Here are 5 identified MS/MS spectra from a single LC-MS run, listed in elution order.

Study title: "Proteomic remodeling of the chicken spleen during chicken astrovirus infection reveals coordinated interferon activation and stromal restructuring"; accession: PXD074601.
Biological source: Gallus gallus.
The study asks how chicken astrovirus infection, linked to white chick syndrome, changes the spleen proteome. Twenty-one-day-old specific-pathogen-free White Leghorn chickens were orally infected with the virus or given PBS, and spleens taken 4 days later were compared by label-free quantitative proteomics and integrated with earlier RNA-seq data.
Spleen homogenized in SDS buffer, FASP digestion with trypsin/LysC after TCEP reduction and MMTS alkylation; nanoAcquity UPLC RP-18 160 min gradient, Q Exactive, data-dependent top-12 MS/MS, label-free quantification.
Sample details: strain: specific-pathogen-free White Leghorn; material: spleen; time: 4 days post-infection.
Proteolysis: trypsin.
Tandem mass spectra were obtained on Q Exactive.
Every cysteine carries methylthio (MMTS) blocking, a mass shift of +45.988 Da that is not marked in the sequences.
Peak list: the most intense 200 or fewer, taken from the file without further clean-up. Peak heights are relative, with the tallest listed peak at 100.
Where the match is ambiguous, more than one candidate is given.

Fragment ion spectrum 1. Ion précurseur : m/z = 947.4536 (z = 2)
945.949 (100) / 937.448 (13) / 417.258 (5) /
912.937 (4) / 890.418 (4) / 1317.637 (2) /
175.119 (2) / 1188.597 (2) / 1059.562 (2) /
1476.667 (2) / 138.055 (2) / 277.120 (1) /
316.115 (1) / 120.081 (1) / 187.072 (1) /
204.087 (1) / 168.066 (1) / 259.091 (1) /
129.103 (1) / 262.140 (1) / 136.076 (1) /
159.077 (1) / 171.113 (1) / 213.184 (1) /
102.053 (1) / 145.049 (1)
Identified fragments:
120.081,immonium F
129.103,y1-H2O
171.113,b2
316.115,internal GEE
417.258,y3
890.418,y15 2+
1059.562,y9
1188.597,y10
1317.637,y11
1476.667,b13
Interpretation: IGEEFEEDNKGLDNRK picked at isotope +1 (0.90)

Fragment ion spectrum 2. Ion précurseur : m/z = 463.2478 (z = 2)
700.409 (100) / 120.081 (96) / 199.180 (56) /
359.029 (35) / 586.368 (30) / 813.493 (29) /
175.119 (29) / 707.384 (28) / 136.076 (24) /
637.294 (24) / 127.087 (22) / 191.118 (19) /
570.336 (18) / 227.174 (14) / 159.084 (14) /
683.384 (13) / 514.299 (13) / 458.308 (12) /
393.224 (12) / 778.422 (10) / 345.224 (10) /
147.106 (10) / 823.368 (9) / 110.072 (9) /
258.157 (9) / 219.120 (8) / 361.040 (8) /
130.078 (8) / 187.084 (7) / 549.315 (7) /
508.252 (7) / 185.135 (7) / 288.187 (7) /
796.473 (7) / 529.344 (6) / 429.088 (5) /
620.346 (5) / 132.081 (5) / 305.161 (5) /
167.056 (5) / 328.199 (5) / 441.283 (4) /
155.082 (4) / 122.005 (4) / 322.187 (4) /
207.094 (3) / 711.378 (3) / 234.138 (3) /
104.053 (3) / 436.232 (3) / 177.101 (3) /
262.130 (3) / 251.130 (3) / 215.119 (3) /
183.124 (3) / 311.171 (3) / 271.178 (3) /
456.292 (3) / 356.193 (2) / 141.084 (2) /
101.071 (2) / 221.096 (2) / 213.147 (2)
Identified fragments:
120.081,immonium F
175.119,y1
191.118,a2
305.161,y2-NH3
322.187,y2
436.232,y3
549.315,y4
620.346,y5
707.384,y6
778.422,y7
Interpretation: FASALNFR (0.98)

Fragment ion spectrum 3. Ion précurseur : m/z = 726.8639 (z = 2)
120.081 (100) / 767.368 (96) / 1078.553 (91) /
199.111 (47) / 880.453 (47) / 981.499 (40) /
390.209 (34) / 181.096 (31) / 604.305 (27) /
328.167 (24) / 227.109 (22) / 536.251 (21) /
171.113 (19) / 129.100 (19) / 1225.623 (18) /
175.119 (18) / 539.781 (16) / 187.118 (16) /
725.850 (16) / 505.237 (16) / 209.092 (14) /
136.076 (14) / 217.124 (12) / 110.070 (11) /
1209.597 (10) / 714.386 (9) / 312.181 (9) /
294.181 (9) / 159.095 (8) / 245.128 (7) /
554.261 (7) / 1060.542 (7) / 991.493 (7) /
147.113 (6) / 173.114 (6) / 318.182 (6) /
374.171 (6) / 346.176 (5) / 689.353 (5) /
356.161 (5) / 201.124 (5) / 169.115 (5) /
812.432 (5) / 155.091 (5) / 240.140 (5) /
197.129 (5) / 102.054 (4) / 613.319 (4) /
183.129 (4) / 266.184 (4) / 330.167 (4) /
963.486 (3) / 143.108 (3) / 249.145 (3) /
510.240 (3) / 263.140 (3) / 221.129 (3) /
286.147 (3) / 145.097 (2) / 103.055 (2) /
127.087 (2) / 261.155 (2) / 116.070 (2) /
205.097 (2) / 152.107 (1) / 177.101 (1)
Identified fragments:
102.054,a1
120.081,immonium F
136.076,immonium Y
175.119,y1
199.111,a2
209.092,b2-H2O
245.128,internal PF
263.140,internal YV
346.176,a3
356.161,b3-H2O
374.171,b3
390.209,y3
505.237,y4
539.781,y9 2+
554.261,b5-H2O
604.305,y5
613.319,y10 2+
689.353,internal PTIYVD
767.368,y6
880.453,y7
963.486,y8-H2O
981.499,y8
1060.542,y9-H2O
1078.553,y9
1225.623,y10
Interpretation: EPFPTIYVDSQR picked at isotope +1 (0.99)

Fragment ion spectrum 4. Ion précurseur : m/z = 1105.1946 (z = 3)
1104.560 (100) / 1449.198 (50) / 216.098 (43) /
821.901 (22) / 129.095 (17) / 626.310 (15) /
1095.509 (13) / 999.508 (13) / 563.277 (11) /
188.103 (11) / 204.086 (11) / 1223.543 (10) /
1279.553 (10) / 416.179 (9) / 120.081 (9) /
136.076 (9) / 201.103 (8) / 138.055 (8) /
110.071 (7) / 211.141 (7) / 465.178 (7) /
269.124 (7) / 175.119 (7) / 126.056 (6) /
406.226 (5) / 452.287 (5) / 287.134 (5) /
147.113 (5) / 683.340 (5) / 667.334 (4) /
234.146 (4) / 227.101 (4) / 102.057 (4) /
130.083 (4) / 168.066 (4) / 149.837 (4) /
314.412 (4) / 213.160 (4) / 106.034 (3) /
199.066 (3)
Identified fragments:
120.081,immonium F
136.076,immonium Y
147.113,y1
188.103,a2
216.098,b2
227.101,internal EP
234.146,y2
269.124,b3-H2O
287.134,b3
406.226,y4
416.179,b4
452.287,internal PLLQ
626.310,b6
999.508,y9
1223.543,y21 2+
1449.198,y25 2+
Interpretation: NTAEPLLQEEGQQKPEMFENPLYGYTASK picked at isotope +1 (0.90)

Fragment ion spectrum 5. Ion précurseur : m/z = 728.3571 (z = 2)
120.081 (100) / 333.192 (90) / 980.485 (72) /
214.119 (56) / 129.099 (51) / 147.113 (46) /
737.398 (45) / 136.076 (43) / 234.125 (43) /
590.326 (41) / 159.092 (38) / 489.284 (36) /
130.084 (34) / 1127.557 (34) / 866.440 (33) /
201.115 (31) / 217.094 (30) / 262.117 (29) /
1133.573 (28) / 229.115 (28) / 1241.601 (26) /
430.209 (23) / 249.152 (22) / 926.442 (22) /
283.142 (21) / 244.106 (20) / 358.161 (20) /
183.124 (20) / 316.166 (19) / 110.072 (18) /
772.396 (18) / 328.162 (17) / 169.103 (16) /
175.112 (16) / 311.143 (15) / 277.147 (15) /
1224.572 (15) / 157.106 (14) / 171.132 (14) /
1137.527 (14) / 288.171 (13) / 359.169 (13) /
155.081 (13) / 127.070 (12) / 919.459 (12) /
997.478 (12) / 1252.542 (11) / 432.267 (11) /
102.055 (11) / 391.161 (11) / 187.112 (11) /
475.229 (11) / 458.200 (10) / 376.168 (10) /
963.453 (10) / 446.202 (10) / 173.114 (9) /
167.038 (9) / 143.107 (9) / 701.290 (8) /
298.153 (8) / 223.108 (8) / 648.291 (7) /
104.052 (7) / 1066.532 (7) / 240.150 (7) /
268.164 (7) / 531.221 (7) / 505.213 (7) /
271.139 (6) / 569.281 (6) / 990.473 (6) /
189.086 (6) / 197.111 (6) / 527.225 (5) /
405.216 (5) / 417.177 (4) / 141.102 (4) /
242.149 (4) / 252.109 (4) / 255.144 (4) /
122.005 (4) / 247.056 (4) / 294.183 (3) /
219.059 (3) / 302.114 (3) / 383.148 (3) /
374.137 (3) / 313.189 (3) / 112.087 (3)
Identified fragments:
102.055,immonium E
120.081,immonium F
130.084,y1-NH3
147.113,y1
159.092,immonium W
214.119,b3
234.125,internal NF-CO
262.117,internal NF
271.139,internal GVN
316.166,y2-NH3
328.162,b4
333.192,y2
391.161,internal FNE
405.216,internal FTGV
432.267,y3
458.200,b5-NH3
475.229,b5
489.284,y4
590.326,y5
701.290,b7-NH3
737.398,y6
866.440,y7
963.453,y8-NH3
980.485,y8
1127.557,y9
1224.572,y10-NH3
1241.601,y10
Interpretation: GGVNFNEFTGVWK picked at isotope +1 (0.99)